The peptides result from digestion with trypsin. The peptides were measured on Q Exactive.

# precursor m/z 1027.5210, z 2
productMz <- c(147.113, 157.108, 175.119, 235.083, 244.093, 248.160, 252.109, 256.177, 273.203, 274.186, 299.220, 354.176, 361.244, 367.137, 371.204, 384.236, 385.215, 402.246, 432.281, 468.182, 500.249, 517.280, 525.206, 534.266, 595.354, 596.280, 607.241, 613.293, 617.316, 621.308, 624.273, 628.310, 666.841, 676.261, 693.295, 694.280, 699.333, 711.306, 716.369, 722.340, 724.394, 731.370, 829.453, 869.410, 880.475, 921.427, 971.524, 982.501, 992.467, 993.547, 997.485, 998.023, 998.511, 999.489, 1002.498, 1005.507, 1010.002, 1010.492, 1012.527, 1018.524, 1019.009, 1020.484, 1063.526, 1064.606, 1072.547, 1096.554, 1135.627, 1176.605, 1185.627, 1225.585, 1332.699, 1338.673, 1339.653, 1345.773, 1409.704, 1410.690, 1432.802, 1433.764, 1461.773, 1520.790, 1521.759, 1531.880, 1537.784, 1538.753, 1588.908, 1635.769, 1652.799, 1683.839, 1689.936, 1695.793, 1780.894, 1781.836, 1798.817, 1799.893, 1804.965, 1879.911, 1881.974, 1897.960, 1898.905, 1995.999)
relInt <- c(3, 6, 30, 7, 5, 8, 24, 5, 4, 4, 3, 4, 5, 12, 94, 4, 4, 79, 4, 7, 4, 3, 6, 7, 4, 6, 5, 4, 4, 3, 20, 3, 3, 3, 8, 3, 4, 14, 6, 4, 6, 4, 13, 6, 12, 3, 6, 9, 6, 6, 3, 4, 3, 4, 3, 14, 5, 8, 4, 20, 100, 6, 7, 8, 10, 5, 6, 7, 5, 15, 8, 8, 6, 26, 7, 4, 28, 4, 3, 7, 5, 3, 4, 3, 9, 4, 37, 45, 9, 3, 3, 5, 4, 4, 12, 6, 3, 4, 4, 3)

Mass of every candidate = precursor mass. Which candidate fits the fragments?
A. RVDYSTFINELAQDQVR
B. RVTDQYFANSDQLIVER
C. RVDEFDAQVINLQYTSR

Option A.

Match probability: 99%
Assignments: 157.108 y1-H2O, 175.119 y1, 244.093 int(NE), 256.177 b2, 274.186 y2, 354.176 b3-NH3, 371.204 b3, 384.236 y3-H2O, 385.215 y3-NH3, 402.246 y3, 500.249 y4-NH3, 517.280 y4, 534.266 b4, 613.293 b10++, 621.308 b5, 628.310 y5-NH3, 666.841 y11++, 699.333 y6-NH3, 716.369 y6, 722.340 b6, 829.453 y7, 869.410 b7, 982.501 b8, 1018.524 p-H2O++, 1019.009 p-NH3++, 1072.547 y9, 1096.554 b9, 1185.627 y10, 1225.585 b10, 1332.699 y11, 1338.673 b11, 1409.704 b12, 1410.690 b12 13C, 1433.764 y12, 1520.790 y13, 1537.784 b13, 1635.769 b14-NH3, 1652.799 b14, 1683.839 y14, 1780.894 b15, 1781.836 y15-NH3, 1798.817 y15, 1879.911 b16, 1897.960 y16